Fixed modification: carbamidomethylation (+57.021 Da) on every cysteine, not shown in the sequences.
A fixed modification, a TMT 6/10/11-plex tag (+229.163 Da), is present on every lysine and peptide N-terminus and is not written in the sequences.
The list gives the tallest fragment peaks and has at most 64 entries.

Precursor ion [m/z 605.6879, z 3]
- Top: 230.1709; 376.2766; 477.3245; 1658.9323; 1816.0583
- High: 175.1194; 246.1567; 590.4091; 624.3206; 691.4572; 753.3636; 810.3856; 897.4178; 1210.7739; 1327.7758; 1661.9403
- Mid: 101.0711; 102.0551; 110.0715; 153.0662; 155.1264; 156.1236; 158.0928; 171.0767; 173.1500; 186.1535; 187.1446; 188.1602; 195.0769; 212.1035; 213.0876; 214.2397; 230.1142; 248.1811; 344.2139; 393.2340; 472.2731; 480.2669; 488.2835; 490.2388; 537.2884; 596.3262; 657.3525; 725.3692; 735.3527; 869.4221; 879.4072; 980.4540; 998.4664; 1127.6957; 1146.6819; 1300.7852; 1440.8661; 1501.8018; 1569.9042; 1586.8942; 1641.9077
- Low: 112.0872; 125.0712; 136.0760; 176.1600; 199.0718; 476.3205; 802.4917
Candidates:
#1 NQQGIKAEIEAR - 99%
Formula: C72[13C]8H137N21[15N]2O24 | Calculated monoisotopic mass: 1814.0416 Da | Mass error: +0.2 ppm | Backbone bonds with an ion: 8 of 11 | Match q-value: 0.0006 | Protein: Spectrin beta chain, non-erythrocytic 2 (SPTBN2, O15020) | Residues: 1948-1959 | Residues whose order the peaks leave open: Q3-G4, I5-K6, A7-E8
Fragment assignments: 101.0711 = Q immonium; 102.0551 = E immonium; 112.0872 = R-NH3 immonium; 158.0928 = y1-NH3; 175.1194 = y1; 230.1709 = intact tag; 246.1567 = y2; 344.2139 = b1; 472.2731 = b2; 488.2835 = y4; 657.3525 = b4; 1127.6957 = b6; 1327.7758 = b8; 1440.8661 = b9; 1569.9042 = b10

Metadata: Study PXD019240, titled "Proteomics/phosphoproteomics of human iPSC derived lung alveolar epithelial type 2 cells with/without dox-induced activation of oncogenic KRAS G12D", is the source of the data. Species: Homo sapiens. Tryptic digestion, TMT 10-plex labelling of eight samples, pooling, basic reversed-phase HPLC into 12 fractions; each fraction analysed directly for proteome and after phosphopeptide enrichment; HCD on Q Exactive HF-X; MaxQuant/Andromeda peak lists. Recorded for this sample: strain: iPSC line with NKX2-1 GFP and SFTPC tdTomato reporters; material: iPSC-derived alveolar epithelial type 2 cells; genotype: doxycycline-inducible KRAS G12D in AAVS1; extract: whole proteome; tmt mix: doxycycline vs vehicle. Proteins were digested with trypsin. Acquired on Q Exactive HF-X. Processing: isotope clusters collapsed and converted to charge 1; other peaks left as measured.